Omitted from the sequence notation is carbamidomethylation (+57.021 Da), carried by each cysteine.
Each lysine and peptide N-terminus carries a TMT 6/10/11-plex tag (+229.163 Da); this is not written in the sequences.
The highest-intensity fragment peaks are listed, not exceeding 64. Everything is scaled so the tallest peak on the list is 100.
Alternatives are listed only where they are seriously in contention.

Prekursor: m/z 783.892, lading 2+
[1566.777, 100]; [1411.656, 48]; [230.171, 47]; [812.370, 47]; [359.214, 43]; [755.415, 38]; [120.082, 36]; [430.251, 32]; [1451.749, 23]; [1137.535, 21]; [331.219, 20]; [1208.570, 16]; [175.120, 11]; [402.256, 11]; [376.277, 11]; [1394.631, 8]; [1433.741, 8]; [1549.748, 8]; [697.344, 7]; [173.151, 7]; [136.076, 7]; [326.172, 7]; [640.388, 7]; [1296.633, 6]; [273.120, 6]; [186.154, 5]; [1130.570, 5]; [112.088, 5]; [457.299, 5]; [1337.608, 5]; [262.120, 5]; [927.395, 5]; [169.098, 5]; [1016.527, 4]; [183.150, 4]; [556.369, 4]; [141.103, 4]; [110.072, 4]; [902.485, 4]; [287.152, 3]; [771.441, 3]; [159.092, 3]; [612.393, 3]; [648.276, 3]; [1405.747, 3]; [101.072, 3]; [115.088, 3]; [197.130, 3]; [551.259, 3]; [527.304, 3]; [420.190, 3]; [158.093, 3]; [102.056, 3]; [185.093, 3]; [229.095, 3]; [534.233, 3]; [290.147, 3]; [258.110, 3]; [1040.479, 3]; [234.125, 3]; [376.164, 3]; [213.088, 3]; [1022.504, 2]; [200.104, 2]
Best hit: EAPLDFNNFRD
ID confidence: confident
Molecular formula: C67[13C]4H104N17[15N]O22 | Calculated monoisotopic mass: 1565.7677 Da | Matched intensity: 72% | Cleavages seen: 10 of 10 | Source protein: Nucleotide-binding protein H16_A3060 (H16_A3060, Q0K786) | Location: 151-161 | Taxon: Cupriavidus necator | Neutral mass: 1565.769 Da | Cleavage: one end was not made by the enzyme | Stretches of unproven order: none
Matched peaks: 290.15 y2 | 551.26 y4 | 812.37 y6 | 927.40 y7 | 1040.48 y8 | 1137.54 y9 | 1208.57 y10 | 359.21 b1 | 430.25 b2 | 527.30 b3 | 640.39 b4 | 755.42 b5 | 902.49 b6 | 1016.53 b7 | 1130.57 b8 | 1433.74 b10 | 273.12 y2-NH3 | 420.19 y3-NH3 | 534.23 y4-NH3 | 648.28 y5-NH3 | 331.22 a1 | 402.26 a2 | 612.39 a4 | 1405.75 a10 | 1566.78 parent | 141.10 internal AP-CO | 169.10 internal AP | 229.10 internal NN | 234.13 internal FN-CO | 262.12 internal FN | 326.17 internal PLD | 376.16 internal FNN | 102.06 Imm-E | 112.09 Imm-R-NH3 | 120.08 Imm-F | 230.17 intact tag

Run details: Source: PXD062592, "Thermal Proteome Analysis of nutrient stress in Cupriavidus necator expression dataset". Organism: Cupriavidus necator H16. Sample details: strain: H16; material: cells. Digestion was done with trypsin. Mass spectrometer used: Q Exactive. Note that fragments of known charge are reported as if singly charged.